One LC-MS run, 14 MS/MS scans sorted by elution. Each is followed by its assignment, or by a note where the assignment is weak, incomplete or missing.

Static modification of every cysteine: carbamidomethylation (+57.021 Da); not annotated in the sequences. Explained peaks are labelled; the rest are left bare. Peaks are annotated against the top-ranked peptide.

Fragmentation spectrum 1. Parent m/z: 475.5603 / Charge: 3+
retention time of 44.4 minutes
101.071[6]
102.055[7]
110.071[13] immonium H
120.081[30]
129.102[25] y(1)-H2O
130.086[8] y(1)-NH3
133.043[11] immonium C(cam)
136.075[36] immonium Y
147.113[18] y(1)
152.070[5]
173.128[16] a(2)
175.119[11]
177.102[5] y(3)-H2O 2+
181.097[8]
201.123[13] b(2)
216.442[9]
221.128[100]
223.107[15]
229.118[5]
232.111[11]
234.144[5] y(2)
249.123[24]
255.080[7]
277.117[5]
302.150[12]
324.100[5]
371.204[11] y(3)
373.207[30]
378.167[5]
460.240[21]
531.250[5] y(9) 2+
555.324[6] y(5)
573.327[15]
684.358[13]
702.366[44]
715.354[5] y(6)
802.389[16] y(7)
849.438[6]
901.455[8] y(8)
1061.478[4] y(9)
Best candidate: LSYCVSCAIHSK, probability 0.99
Molecular formula: C60H97N17O19S2
Matched intensity: 34%
Bond coverage: 9 of 11
Another precursor seems to contribute: TFEISPEK, 2+, precursor 475.75. Ions: b(2) 249.12, y(3) 373.21, b(3) 378.17, y(4) 460.24, y(5) 573.33, y(6) 702.37, y(7) 849.44

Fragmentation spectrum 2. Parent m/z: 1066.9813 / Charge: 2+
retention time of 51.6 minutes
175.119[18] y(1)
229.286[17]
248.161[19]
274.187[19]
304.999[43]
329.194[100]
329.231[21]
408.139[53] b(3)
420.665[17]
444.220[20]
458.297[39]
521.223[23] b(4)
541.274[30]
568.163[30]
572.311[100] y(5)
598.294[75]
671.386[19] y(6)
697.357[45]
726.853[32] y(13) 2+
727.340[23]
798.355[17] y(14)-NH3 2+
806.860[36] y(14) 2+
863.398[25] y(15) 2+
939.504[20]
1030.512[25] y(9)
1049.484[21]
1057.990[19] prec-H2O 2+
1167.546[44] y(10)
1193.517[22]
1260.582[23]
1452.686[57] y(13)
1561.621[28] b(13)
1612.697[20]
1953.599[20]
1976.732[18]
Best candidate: YEDICPSTHNMNVPNVSR, probability 0.90
Molecular formula: C88H137N27O31S2
Matched intensity: 44%
Bond coverage: 8 of 17

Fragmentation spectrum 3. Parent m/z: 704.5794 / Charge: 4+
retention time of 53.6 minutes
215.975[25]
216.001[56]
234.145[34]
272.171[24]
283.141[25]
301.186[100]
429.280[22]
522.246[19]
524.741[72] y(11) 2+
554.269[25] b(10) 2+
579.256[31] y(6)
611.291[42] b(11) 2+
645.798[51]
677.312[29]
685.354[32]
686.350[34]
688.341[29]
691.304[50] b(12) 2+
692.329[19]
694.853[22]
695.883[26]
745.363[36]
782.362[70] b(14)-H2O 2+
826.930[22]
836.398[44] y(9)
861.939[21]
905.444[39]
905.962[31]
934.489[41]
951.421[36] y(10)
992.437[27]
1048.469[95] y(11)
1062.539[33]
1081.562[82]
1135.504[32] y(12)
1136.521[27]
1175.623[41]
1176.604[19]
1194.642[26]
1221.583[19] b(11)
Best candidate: TNHIGHNGYLNCVTVSPDGSLCASGGK, probability 0.90
Molecular formula: C116H183N37O41S2
Matched intensity: 34%
Bond coverage: 8 of 26

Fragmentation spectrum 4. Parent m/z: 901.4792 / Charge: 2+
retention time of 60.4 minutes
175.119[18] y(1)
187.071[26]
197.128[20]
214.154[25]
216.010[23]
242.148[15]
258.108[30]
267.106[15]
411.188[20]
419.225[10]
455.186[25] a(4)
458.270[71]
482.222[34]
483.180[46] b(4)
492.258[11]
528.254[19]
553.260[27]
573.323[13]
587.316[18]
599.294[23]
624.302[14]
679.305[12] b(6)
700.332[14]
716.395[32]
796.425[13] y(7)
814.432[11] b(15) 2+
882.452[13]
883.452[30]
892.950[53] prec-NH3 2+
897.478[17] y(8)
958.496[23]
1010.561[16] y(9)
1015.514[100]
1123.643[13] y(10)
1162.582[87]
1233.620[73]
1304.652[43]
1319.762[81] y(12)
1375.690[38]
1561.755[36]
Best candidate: SEEHPVLLTEAPINPR, probability 0.75; or SEEHPVLLTEAPLNPR, probability 0.10
Another precursor seems to contribute: QLGEAAAFGGSNIEPSVR, 2+, precursor 901.96. Ions: b(2) 242.15, y(4) 458.27, y(5) 587.32, y(9) 958.50, y(10) 1015.51, y(11) 1162.58, y(12) 1233.62, y(13) 1304.65, y(14) 1375.69, y(16) 1561.76

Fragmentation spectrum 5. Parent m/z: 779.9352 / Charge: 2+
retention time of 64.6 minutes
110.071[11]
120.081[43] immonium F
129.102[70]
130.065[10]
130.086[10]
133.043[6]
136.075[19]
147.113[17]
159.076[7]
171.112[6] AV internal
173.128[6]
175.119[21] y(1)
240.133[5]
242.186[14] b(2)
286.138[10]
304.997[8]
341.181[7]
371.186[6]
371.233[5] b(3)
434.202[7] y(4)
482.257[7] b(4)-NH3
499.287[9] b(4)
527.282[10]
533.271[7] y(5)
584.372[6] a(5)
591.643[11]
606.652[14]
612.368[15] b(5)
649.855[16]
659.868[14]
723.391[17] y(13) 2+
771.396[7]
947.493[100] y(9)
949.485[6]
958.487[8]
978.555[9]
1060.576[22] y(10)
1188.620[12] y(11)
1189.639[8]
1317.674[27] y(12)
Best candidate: IKEQLPFAVVGSDR, probability 0.99
Molecular formula: C70H115N19O21
Matched intensity: 52%
Bond coverage: 8 of 13

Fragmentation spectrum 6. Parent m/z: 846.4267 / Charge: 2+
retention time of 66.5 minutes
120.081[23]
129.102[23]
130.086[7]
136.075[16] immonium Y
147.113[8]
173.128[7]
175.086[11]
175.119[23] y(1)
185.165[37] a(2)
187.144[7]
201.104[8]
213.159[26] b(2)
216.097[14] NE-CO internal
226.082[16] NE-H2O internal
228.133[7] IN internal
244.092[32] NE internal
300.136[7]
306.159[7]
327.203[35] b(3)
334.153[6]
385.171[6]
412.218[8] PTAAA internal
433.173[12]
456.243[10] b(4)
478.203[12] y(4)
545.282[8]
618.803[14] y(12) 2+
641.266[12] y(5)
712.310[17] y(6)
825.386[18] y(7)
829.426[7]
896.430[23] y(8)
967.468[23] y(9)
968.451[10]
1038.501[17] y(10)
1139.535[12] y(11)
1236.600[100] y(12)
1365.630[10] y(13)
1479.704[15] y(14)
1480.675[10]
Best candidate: VINEPTAAALAYGMDR, probability 0.99
Molecular formula: C73H118N20O24S
Matched intensity: 75%
Bond coverage: 12 of 15

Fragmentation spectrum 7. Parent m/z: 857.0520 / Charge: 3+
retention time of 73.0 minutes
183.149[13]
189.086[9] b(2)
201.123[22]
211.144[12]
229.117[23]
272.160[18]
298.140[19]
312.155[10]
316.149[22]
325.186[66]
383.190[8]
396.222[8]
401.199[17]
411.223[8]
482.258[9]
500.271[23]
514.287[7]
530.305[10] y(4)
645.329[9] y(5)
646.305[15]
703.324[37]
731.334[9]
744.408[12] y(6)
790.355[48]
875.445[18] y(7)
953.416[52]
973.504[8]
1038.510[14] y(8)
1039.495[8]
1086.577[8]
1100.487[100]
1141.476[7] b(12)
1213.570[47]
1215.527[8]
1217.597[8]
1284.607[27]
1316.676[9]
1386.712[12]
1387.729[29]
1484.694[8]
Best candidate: STAGDTHLGGEDFDQYMVDHFVK, probability 0.90
Molecular formula: C112H161N29O39S
Matched intensity: 10%
Bond coverage: 7 of 22

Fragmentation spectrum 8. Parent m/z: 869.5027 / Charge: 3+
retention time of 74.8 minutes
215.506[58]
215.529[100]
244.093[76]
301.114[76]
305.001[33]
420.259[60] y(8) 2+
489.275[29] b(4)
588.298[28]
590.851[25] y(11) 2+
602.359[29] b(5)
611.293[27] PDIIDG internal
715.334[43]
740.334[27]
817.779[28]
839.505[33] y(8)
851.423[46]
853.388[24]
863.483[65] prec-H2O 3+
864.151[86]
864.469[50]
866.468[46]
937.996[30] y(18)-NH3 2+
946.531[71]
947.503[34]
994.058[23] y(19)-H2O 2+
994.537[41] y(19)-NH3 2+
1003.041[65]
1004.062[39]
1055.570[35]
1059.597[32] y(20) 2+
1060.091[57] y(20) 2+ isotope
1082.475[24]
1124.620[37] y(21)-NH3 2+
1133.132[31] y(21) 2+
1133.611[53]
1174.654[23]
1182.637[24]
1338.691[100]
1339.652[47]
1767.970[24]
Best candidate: KNVFIIGATNRPDIIDGAILRPGR, probability 0.90
Molecular formula: C116H196N36O32
Matched intensity: 29%
Bond coverage: 5 of 23

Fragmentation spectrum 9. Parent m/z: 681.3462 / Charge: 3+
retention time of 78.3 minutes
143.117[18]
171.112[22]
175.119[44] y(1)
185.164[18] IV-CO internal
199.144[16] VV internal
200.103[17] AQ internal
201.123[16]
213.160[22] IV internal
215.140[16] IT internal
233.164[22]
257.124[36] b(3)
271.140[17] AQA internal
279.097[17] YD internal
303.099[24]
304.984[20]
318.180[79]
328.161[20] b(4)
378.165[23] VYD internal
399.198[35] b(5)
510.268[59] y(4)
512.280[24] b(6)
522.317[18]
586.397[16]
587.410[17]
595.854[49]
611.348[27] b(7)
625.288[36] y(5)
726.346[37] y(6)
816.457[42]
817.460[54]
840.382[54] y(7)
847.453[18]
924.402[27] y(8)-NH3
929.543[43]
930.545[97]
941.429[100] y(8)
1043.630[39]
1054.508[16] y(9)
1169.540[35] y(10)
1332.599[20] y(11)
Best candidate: GAQAAIVVYDITNTDTFSR, probability 0.99
Molecular formula: C89H140N24O31
Matched intensity: 55%
Bond coverage: 14 of 18

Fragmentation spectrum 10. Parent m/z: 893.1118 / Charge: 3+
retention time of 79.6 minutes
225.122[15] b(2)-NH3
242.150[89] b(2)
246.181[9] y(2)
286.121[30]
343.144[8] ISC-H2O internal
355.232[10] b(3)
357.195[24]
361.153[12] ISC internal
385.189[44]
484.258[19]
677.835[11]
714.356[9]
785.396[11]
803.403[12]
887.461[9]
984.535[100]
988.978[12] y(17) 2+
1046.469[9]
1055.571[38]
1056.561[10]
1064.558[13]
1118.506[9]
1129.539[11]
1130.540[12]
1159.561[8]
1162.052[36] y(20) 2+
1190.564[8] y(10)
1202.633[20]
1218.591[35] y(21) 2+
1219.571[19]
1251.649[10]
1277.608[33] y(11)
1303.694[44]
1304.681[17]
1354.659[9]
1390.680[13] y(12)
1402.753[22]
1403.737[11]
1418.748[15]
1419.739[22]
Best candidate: LQISCVVEDDKISTDDLEEEIVK, probability 0.90
Molecular formula: C113H189N27O45S
Matched intensity: 33%
Bond coverage: 7 of 22

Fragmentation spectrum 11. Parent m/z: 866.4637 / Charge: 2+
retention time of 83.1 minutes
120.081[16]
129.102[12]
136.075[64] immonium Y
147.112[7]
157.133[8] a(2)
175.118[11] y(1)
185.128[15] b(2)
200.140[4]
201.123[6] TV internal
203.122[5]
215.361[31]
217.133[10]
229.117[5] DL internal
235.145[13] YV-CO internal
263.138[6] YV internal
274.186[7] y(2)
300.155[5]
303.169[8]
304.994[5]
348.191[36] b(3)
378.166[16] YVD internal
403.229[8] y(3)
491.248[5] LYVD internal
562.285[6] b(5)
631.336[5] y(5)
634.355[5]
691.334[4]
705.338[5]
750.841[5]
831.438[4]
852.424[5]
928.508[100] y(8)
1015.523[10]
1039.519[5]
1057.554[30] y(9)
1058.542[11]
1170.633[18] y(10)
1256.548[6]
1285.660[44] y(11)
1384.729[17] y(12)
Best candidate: ALYVDLEPTVIDEVR, probability 0.99
Molecular formula: C78H126N18O26
Matched intensity: 72%
Bond coverage: 10 of 14

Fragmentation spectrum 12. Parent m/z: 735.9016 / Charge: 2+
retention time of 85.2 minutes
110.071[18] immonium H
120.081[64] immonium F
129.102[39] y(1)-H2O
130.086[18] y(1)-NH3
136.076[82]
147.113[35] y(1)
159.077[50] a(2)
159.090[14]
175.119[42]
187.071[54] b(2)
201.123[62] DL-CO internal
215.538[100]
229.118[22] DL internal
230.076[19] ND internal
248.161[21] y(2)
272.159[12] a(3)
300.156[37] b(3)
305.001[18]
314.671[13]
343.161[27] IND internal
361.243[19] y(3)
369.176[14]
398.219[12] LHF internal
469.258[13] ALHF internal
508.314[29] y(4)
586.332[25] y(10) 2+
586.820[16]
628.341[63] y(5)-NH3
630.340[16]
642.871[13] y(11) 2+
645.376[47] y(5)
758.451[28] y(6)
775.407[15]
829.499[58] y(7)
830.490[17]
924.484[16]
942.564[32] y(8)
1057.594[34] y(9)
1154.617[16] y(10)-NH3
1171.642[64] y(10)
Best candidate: DAINDLALHFLTK, probability 0.99
Molecular formula: C67H107N17O20
Matched intensity: 72%
Bond coverage: 11 of 12

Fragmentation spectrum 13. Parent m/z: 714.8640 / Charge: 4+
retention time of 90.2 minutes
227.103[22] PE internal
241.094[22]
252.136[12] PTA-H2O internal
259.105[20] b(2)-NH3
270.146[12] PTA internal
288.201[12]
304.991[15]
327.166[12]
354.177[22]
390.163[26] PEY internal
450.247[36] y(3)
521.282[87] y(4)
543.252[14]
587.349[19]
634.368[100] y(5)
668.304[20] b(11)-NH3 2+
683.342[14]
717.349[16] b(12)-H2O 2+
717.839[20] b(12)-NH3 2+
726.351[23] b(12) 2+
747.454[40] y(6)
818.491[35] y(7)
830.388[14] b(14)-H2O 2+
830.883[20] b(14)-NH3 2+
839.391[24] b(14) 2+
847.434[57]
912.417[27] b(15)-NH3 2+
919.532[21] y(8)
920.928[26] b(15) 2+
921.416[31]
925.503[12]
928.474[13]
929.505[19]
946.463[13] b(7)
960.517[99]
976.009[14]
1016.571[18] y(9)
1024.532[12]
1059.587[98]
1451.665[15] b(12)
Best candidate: QFHFTVWPDHGVPEYPTAILAFQR, probability 0.90
Molecular formula: C137H190N34O34
Matched intensity: 57%
Bond coverage: 10 of 23

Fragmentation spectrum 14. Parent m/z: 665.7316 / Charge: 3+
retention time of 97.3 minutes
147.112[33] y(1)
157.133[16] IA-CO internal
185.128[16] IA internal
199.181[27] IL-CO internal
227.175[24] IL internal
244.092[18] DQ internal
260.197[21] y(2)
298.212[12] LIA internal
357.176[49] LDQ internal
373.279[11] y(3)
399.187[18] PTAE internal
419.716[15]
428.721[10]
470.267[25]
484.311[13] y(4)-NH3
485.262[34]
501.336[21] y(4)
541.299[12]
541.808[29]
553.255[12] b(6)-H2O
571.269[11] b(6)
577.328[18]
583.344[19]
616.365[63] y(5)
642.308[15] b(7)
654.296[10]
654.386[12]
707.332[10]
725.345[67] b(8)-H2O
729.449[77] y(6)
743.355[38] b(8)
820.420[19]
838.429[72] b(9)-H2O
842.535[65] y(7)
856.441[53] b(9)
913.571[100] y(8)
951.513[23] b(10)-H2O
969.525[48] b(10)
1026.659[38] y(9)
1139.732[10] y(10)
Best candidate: APTAETATILIALLDQLIK, probability 0.98
Molecular formula: C91H159N21O28
Matched intensity: 82%
Bond coverage: 13 of 18

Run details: Digestion enzyme: trypsin. Data were collected with HCD fragmentation on Q Exactive HF-X.